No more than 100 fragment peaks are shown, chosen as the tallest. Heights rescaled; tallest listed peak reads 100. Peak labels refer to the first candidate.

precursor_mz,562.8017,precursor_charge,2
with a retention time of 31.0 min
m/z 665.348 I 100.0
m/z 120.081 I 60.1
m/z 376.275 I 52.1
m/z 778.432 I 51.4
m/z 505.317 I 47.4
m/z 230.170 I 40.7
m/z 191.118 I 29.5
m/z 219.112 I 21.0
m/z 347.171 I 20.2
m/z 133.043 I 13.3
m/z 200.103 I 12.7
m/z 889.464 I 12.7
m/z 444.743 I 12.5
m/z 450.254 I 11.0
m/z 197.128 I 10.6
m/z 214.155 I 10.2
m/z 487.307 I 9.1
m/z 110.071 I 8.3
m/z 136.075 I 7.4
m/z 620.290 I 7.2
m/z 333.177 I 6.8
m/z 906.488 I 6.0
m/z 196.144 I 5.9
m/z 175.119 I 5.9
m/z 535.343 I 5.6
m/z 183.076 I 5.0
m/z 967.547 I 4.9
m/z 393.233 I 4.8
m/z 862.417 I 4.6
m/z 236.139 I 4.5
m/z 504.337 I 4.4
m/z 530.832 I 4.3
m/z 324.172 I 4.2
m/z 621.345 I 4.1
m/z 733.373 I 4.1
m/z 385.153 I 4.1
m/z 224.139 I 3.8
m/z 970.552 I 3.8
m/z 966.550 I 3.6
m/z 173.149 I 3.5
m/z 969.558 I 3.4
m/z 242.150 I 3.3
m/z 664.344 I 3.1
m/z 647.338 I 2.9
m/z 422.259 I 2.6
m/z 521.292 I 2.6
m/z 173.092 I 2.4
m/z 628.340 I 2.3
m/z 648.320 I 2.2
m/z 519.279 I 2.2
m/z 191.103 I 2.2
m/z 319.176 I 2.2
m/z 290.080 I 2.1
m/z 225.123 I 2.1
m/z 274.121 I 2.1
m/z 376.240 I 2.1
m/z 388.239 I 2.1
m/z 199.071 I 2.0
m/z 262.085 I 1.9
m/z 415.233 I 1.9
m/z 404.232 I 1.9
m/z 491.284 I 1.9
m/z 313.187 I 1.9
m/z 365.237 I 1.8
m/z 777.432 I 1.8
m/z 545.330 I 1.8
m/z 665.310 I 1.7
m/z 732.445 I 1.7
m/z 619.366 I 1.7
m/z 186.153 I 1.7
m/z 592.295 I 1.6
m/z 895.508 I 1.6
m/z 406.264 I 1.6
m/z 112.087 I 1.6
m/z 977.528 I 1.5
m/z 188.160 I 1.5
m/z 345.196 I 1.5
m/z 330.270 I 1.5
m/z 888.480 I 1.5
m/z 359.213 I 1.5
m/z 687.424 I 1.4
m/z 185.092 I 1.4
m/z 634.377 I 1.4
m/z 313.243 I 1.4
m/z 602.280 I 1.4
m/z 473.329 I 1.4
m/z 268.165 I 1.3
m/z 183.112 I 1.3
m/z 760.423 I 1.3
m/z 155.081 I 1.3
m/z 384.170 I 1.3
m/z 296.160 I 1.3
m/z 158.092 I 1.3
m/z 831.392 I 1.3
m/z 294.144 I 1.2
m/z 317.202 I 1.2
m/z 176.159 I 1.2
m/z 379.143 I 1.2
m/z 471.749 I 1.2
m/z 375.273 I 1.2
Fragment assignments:
  376.275 y1+ +K[+229.1629]
  505.317 y2+ +E
  665.348 y3+ +C[+57.0215]
  778.432 y4+ +L
  906.488 y5+ +Q
  977.528 y6+ +A
  219.112 b2+ +FA
  347.171 b3+ +Q
  620.290 b5+ +LC[+57.0215]
  487.307 y2-H2O+
  647.338 y3-H2O+
  648.320 y3-NH3+
  760.423 y4-H2O+
  888.480 y5-H2O+
  889.464 y5-NH3+
  444.743 y5-H2O++
  602.280 b5-H2O+
  191.118 a2+
  319.176 a3+
  592.295 a5+
  200.103 internal AQ
  214.155 internal QL-CO
  242.150 internal QL
  262.085 internal C[+57.0215]E-CO
  274.121 internal LC[+57.0215]
  290.080 internal C[+57.0215]E
  313.187 internal AQL
  120.081 imm. F
  133.043 imm. C(cam)
  230.170 tag ion
Leading candidate: FAQLC[+57.0215]EK[+229.1629] (0.99)
Formula: C47[13C]4H82N11[15N]O14S; Calculated mass: 1123.5899 Da; Error: -0.9 ppm; Explained intensity: 72%; Bonds covered: 6 of 6; Measured neutral mass: 1123.589 Da

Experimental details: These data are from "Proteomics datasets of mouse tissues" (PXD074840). Sample species: Mus musculus. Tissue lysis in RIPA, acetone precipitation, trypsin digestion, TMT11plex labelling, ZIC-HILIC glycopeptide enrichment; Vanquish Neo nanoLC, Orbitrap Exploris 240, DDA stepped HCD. Sample details: strain: C57BL/6N; sex: male and female mixed in TMT set. The protein sample was treated with trypsin for digestion. Instrument used: Orbitrap Exploris 240. Fragmentation used: HCD.